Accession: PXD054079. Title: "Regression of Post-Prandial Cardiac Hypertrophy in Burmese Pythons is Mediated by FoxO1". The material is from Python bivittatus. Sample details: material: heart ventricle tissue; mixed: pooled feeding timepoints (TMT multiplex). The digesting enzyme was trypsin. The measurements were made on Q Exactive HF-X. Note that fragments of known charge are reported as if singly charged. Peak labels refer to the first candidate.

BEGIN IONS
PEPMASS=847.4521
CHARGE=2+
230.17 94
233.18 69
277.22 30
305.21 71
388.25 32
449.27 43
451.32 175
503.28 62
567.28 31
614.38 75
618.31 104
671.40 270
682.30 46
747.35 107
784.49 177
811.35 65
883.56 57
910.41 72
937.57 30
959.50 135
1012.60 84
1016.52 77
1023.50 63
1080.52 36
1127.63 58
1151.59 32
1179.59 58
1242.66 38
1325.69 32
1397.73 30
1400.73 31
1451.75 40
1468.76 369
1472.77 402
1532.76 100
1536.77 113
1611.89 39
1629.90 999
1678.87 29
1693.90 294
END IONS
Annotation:
| m/z | ion |
|---|---|
| 451.32 | y1 |
| 614.38 | y2 |
| 671.40 | y3 |
| 784.49 | y4 |
| 883.56 | y5 |
| 1012.60 | y6 |
| 1127.63 | y7 |
| 1242.66 | y8 |
| 567.28 | b2 |
| 682.30 | b3 |
| 811.35 | b4 |
| 910.41 | b5 |
| 1023.50 | b6 |
| 1080.52 | b7 |
| 503.28 | b2-64 |
| 618.31 | b3-64 |
| 747.35 | b4-64 |
| 959.50 | b6-64 |
| 1016.52 | b7-64 |
| 1179.59 | b8-64 |
| 1693.90 | prec |
| 305.21 | intact tag |
Suggested sequence: (+304.21)-M(+15.99)DDEVLGYK(+304.21)
P(correct): 99%
Modified residues: a TMTpro tag on the N-terminus, oxidation on M1 and a TMTpro tag on K9 | Calculated monoisotopic mass: 1692.8890 Da | Mass error: +0.4 ppm